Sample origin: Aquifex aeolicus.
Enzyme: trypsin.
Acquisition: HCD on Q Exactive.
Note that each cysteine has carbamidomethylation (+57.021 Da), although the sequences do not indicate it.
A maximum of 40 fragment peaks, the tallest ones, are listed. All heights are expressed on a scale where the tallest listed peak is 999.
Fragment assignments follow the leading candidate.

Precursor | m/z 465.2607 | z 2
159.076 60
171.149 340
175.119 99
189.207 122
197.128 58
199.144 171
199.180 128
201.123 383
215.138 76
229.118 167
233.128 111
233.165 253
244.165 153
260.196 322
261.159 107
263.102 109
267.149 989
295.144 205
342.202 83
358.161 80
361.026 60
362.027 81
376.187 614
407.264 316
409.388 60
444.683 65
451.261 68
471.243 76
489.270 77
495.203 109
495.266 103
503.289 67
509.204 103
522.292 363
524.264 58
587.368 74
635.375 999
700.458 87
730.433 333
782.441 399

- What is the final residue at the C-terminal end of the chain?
  It is lysine (K).

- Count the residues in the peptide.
  7 residues.

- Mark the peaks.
    260.196 y2 +IK
  407.264 y3 +F
  522.292 y4 +D
  635.375 y5 +I
  782.441 y6 +F
  295.144 b2 +FF
  267.149 a2
  201.123 int. ID-CO
  229.118 int. ID
  233.165 int. FI-CO
  261.159 int. FI
  263.102 int. DF
  376.187 int. FID
  489.270 int. IDFI

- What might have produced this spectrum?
  FFIDFIK
Confidence: fairly high
Other candidates: FFLDFLK (very low)
Mass alone cannot separate the I and L versions.